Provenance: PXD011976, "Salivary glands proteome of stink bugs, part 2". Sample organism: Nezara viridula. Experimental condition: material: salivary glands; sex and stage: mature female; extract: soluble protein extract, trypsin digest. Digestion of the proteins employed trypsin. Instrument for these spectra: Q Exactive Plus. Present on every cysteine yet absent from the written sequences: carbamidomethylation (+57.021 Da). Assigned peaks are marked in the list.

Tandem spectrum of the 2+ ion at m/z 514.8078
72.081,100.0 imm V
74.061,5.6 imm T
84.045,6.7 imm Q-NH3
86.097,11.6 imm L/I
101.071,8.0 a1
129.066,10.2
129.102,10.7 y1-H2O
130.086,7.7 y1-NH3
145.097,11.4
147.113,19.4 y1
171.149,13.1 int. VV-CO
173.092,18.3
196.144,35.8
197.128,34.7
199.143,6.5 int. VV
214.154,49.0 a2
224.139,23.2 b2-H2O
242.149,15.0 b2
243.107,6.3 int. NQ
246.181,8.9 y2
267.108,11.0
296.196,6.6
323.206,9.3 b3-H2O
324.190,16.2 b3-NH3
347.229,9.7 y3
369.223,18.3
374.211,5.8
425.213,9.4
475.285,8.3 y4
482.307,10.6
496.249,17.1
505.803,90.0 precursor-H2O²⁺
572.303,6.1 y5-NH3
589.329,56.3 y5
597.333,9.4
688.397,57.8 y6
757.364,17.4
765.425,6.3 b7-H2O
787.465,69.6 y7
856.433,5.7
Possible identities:
1. QIVVNQTVK (99%)
Mods: none
Elemental formula: C45H81N13O14
Calculated mass: 1027.6026 Da
Precursor mass error: -1.5 ppm
Share of listed intensity explained: 74%
Cleavages seen: 7 of 8
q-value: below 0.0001
Source protein: Large ribosomal subunit protein uL6 (NEZAVI_LOCUS15330, A0A9P0MZ24)
Position in protein: 209-217
Order taken from the database: Q1-I2
Probably mixed in: TAVCDIPPR, 2+, precursor 514.76. Ions: 173.092 (b2), 369.223 (y3), 482.307 (y4), 597.333 (y5), 757.364 (y6), 856.433 (y7)